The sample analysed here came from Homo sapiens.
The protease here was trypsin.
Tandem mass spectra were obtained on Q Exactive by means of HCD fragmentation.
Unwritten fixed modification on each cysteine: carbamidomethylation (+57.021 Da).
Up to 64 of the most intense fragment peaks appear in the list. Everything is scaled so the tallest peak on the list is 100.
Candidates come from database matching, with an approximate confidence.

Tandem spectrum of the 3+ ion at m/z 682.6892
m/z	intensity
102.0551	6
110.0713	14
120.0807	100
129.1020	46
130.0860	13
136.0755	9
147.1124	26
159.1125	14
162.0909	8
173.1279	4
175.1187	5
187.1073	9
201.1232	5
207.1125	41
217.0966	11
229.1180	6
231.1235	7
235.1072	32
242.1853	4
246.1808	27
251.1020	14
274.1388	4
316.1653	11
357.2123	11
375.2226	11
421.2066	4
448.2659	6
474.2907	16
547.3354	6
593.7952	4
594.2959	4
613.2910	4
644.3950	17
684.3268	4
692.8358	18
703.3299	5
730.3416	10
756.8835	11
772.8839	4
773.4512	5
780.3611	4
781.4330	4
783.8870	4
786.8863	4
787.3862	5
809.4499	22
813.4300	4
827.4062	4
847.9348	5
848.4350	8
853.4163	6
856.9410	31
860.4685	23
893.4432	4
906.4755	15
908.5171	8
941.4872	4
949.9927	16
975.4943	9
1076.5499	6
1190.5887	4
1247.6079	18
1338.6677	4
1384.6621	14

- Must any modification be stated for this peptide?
  No, none to report.

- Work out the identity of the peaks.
  m/z 147.1124: y1
m/z 246.1808: y2
m/z 375.2226: y3
m/z 474.2907: y4
m/z 644.3950: y6
m/z 860.4685: y8
m/z 975.4943: y9
m/z 1076.5499: y10
m/z 1190.5887: y11
m/z 1247.6079: y12
m/z 1384.6621: y13
m/z 692.8358: y13++
m/z 756.8835: y14++
m/z 813.4300: y15++
m/z 856.9410: y16++
m/z 906.4755: y17++
m/z 949.9927: y18++
m/z 235.1072: b2
m/z 421.2066: b4
m/z 593.7952: b11++
m/z 730.3416: b14++
m/z 786.8863: b15++
m/z 129.1020: y1-H2O
m/z 130.0860: y1-NH3
m/z 357.2123: y3-H2O
m/z 684.3268: y13-NH3++
m/z 847.9348: y16-H2O++
m/z 848.4350: y16-NH3++
m/z 217.0966: b2-H2O
m/z 316.1653: b3-H2O
m/z 781.4330: b7-H2O
m/z 827.4062: b16-H2O++
m/z 207.1125: a2
m/z 159.1125: SV-CO internal
m/z 173.1279: SL-CO internal
m/z 187.1073: SV internal
m/z 201.1232: SL internal
m/z 229.1180: VE internal
m/z 242.1853: LK internal
m/z 274.1388: SVS internal
m/z 102.0551: Imm-E
m/z 110.0713: Imm-H
m/z 120.0807: Imm-F
m/z 594.2959: b11++ iso1
m/z 787.3862: b15++ iso1

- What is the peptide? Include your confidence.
  FSVSLKHGNTDSEGIVEVK
Match confidence: 99%

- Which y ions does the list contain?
  y1, y2, y3, y4, y6, y8, y9, y10, y11, y12, y13, y14, y15, y16, y17 and y18.

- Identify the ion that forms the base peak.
  Peak at m/z 120.0807, assigned Imm-F: the immonium ion of phenylalanine.